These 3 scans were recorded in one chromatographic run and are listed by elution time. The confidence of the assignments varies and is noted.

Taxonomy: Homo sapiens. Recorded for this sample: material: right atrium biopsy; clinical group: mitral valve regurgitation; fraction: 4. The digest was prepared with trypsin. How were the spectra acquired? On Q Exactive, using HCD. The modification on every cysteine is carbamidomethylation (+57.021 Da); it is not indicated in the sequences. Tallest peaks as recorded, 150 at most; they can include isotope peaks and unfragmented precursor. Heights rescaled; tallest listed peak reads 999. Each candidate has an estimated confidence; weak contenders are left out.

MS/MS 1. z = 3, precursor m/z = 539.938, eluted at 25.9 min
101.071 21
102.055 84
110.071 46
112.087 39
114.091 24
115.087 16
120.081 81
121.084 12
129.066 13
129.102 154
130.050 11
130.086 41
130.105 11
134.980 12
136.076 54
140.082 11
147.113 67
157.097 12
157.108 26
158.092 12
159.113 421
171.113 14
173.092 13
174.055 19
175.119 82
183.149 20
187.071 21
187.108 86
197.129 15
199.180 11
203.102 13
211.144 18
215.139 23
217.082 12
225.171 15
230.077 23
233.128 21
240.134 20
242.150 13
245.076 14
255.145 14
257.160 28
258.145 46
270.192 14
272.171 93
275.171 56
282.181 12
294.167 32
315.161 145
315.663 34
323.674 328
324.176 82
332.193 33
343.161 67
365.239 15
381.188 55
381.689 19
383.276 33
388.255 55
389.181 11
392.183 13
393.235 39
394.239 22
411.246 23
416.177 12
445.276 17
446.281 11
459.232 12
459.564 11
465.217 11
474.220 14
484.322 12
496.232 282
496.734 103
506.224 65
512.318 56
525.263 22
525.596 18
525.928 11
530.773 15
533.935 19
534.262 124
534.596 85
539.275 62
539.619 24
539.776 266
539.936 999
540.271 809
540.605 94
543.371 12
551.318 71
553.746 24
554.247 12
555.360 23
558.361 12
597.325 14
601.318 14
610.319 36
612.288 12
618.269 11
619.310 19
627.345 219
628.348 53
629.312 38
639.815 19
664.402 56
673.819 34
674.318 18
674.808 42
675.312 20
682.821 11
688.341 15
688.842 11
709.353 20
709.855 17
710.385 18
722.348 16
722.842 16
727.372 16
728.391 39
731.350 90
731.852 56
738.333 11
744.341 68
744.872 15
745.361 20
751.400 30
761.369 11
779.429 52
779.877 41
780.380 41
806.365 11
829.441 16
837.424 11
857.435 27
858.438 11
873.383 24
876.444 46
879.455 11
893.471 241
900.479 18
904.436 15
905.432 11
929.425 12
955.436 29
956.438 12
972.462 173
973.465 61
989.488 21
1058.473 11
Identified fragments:
y1 +R 175.119
y2 +P 272.171
y4^2 +W(+31.99)R 323.674
y5 +D 761.369
y5^2 381.188
y7^2 +TE 496.232
y8^2 +D 553.746
y9^2 +E 618.269
y10^2 +I 674.808
y11^2 +L 731.350
b2 +RL 270.192
b3 +I 383.276
b4 +E 512.318
b5 +D 627.345
b6 +T 728.391
b7 +E 857.435
b8 +D 972.462
b10^2 +W(+31.99)R 673.819
b11^2 +P 722.348
y1-H2O 157.108
y1-NH3 158.092
y2-NH3 255.145
y3-NH3 411.246
y4-NH3 629.312
y4-NH3^2 315.161
y5-NH3 744.341
y6-NH3 873.383
y11-NH3^2 722.842
b5-NH3 610.319
b6-H2O 710.385
b8-NH3 955.436
a4 484.322
a7 829.441
precursor-H2O^3 533.935
precursor-NH3^3 534.262
precursor^3 539.936
internal DT 217.082
internal ED 245.076
imm(E) 102.055
imm(R-NH3) 112.087
y4-NH3^2+i 315.663
y4^2+i 324.176
y5^2+i 381.689
y7^2+i 496.734
precursor-NH3^3+i 534.596
precursor^3+i 540.271
precursor^3+2i 540.605
y8^2+i 554.247
b5+i 628.348
b10^2+i 674.318
y10^2+i 675.312
y11^2+i 731.852
b7+i 858.438
b8-NH3+i 956.438
b8+i 973.465
Candidate peptides:
#1 RLIEDTEDW(+31.99)RPR - 90%
Molecular formula: C68H108N22O24
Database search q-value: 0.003
Neutral mass: 1616.792 Da

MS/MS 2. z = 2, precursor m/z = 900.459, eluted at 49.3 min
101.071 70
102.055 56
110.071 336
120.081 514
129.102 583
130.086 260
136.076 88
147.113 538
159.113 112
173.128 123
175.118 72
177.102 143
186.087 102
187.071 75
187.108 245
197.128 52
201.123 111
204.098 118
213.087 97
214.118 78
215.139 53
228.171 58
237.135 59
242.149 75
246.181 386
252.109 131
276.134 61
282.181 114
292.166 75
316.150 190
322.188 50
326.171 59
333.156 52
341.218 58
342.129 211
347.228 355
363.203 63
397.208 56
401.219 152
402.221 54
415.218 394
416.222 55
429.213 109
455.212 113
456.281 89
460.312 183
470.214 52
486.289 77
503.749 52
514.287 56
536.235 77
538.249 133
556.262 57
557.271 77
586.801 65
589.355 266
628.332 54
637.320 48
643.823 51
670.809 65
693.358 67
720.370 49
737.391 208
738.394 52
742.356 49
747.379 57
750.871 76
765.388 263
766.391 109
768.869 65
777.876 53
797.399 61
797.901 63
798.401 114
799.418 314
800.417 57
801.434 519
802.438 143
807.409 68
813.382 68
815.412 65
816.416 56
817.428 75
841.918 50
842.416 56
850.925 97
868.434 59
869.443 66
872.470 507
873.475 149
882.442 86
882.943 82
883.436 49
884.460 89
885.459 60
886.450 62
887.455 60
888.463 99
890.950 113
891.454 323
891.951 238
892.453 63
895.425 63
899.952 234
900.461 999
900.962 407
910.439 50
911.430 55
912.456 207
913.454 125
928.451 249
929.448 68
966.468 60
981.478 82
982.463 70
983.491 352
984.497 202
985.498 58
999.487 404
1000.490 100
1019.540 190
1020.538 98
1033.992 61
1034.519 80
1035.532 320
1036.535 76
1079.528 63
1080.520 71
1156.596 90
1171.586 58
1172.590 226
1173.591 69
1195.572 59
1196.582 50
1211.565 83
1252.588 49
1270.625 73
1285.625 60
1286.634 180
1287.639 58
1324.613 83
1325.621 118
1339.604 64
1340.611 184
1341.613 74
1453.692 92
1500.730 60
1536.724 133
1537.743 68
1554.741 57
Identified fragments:
y1 +K 147.113
y2 +V 246.181
y3 +T 347.228
y4 +L 460.312
y5 +E 589.355
y7 +P(+15.99)D 817.428
y8 +A 888.463
y9 +F 1035.532
y10 +H 1172.590
y10^2 586.801
y11 +N 1286.634
y11^2 643.823
y12^2 +V 693.358
y13 +D 1500.730
y13^2 750.871
y14^2 +L 807.409
y15^2 +S 850.925
b2 +VS 187.108
b4 +LD 415.218
b5 +V 514.287
b6 +N 628.332
b7 +H 765.388
b8 +F 912.456
b9 +A 983.491
b11 +P(+15.99)D 1211.565
b12 +E 1340.611
b12^2 670.809
b13 +L 1453.692
b14 +T 1554.741
b14^2 777.876
y1-H2O 129.102
y1-NH3 130.086
y2-H2O 228.171
y7-H2O 799.418
y13-NH3^2 742.356
y14-H2O^2 798.401
y15-H2O^2 841.918
b3-H2O 282.181
b4-H2O 397.208
b7-H2O 747.379
b8-NH3 895.425
b9-NH3 966.468
b14-H2O 1536.724
b14-H2O^2 768.869
a2 159.113
a5 486.289
a7 737.391
a8 884.460
precursor-H2O^2 891.454
precursor^2 900.461
internal SL-CO 173.128
internal LT-H2O 197.128
internal SL 201.123
internal VN 214.118
internal LT 215.139
internal NH 252.109
internal SLD 316.150
internal NHFA 470.214
imm(E) 102.055
imm(H) 110.071
imm(F) 120.081
b4+i 416.222
a7+i 738.394
b7+i 766.391
y7-H2O+i 800.417
y15-H2O^2+i 842.416
a8+i 885.459
precursor-H2O^2+i 891.951
precursor-H2O^2+2i 892.453
precursor^2+i 900.962
b8+i 913.454
b9+i 984.497
b9+2i 985.498
y9+i 1036.535
y10+i 1173.591
y11+i 1287.639
b12+i 1341.613
Candidate peptides:
#1 VSLDVNHFAP(+15.99)DELTVK - 55%
Neutral mass: 1798.903 Da

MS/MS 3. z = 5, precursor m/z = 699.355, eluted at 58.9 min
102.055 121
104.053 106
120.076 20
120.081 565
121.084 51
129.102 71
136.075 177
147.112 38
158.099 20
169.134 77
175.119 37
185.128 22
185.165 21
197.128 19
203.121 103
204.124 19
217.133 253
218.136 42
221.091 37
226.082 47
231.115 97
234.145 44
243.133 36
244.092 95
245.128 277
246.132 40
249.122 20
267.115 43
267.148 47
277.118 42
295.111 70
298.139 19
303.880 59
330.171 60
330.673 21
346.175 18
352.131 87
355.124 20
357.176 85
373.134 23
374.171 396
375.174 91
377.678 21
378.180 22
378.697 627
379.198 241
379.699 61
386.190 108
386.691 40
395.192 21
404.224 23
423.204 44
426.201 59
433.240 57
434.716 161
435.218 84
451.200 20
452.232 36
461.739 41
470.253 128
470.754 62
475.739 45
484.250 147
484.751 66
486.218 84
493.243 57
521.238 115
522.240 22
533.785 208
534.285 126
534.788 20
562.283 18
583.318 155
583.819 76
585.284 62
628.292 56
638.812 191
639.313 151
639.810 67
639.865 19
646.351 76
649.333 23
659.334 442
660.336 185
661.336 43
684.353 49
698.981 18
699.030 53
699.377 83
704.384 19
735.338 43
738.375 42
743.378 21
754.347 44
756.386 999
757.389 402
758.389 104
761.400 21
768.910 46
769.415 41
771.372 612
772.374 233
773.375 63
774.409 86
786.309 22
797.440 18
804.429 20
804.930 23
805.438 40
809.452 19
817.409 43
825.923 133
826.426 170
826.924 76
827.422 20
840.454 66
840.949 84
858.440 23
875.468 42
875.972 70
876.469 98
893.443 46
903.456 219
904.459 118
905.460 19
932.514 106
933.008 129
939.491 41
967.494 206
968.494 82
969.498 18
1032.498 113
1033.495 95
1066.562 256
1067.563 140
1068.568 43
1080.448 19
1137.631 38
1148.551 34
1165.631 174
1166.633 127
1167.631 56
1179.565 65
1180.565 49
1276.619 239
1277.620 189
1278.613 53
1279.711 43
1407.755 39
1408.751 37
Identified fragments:
y1 +K 147.112
y2 +S 234.145
y4 +AQ 433.240
y5 +E 562.283
y6 +P 659.334
y6^2 330.171
y7 +P 756.386
y7^2 378.697
y8 +F 903.456
y8^2 452.232
y9 +E 1032.498
y10 +F 1179.565
y11 +P 1276.619
y11^2 638.812
b7 771.372
b7^2 386.190
b8^2 +P 434.716
b9 +V 967.494
b9^2 484.250
b10 +V 1066.562
b10^2 533.785
b11 +V 1165.631
b11^2 583.318
b12^2 +L 639.865
b13 +E 1407.755
b13^2 704.384
b14^2 +N 761.400
b15^2 +E 825.923
y1-H2O 129.102
y7-H2O 738.375
b7-NH3 754.347
b7-NH3^2 377.678
b8-NH3^2 426.201
b9-NH3^2 475.739
b15-NH3^2 817.409
a7 743.378
a11 1137.631
internal PV-CO 169.134
internal AI 185.128
internal PV 197.128
internal PF-CO 217.133
internal YG 221.091
internal EN-H2O 226.082
internal LE 243.133
internal EN 244.092
internal PF 245.128
internal FE-CO 249.122
internal MY-CO 267.115
internal FE 277.118
internal MY 295.111
internal PEA 298.139
internal MYG 352.131
internal ENE-H2O 355.124
internal LEN 357.176
internal ENE 373.134
internal ELM 374.171
internal PPEA 395.192
internal MYGV 451.200
internal LENE 486.218
internal PFEF 521.238
imm(E) 102.055
imm(M) 104.053
imm(F) 120.081
imm(Y) 136.075
imm(F)+i 121.084
internal PF-CO+i 218.136
internal PF+i 246.132
y6^2+i 330.673
internal ELM+i 375.174
b7-NH3^2+i 378.180
y7^2+i 379.198
y7^2+2i 379.699
b7^2+i 386.691
b8^2+i 435.218
b9^2+i 484.751
internal PFEF+i 522.240
b10^2+i 534.285
b10^2+2i 534.788
b11^2+i 583.819
y11^2+i 639.313
y11^2+2i 639.810
y6+i 660.336
y6+2i 661.336
y7+i 757.389
y7+2i 758.389
b7+i 772.374
b7+2i 773.375
b15^2+i 826.426
b15^2+2i 826.924
b15^2+3i 827.422
y8+i 904.459
y8+2i 905.460
b9+i 968.494
b9+2i 969.498
y9+i 1033.495
b10+i 1067.563
b10+2i 1068.568
b11+i 1166.633
b11+2i 1167.631
y10+i 1180.565
y11+i 1277.620
y11+2i 1278.613
b13+i 1408.751
Candidate peptides:
#1 SAIRDNNPVVVLENELMYGVPFEFPPEAQSK selected as M+3 - 99%
Molecular formula: C157H241N39O49S
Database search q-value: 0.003
Neutral mass: 3491.739 Da (M+3 peak)